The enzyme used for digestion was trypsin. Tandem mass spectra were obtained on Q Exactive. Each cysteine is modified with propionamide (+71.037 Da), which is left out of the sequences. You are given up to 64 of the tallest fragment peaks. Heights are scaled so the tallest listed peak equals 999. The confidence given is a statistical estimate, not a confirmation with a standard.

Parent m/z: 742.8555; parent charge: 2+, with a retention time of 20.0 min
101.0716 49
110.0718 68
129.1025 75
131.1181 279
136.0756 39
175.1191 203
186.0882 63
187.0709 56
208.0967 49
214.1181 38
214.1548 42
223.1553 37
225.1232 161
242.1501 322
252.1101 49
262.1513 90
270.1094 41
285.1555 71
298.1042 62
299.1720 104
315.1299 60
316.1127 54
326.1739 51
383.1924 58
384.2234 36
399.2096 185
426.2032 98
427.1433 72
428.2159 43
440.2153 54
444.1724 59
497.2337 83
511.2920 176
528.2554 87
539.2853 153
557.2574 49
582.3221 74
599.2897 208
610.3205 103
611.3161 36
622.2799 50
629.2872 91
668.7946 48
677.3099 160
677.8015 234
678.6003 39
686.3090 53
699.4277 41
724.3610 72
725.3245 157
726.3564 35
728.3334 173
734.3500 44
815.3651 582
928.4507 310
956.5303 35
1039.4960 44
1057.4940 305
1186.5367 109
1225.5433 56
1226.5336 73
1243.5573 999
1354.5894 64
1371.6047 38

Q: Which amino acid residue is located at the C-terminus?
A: Arginine (R).

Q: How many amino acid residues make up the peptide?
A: It contains 13 residues.

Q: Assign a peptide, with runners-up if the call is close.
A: IQGEELSEAEHSR (99%)

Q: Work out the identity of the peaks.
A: 101.0716 -> immonium Q | 110.0718 -> immonium H | 175.1191 -> y1+ | 186.0882 -> int QG | 187.0709 -> int GE | 214.1548 -> a2+ | 225.1232 -> b2-NH3+ | 242.1501 -> b2+ | 262.1513 -> y2+ | 298.1042 -> int GEE-H2O | 299.1720 -> b3+ | 315.1299 -> int QGE | 316.1127 -> int GEE | 399.2096 -> y3+ | 428.2159 -> b4+ | 444.1724 -> int QGEE | 528.2554 -> y4+ | 557.2574 -> b5+ | 599.2897 -> y5+ | 622.2799 -> y11++ | 677.3099 -> y12-H2O++ | 677.8015 -> y12-NH3++ | 686.3090 -> y12++ | 728.3334 -> y6+ | 815.3651 -> y7+ | 928.4507 -> y8+ | 1057.4940 -> y9+ | 1186.5367 -> y10+ | 1225.5433 -> y11-H2O+ | 1226.5336 -> y11-NH3+ | 1243.5573 -> y11+ | 1354.5894 -> y12-NH3+ | 1371.6047 -> y12+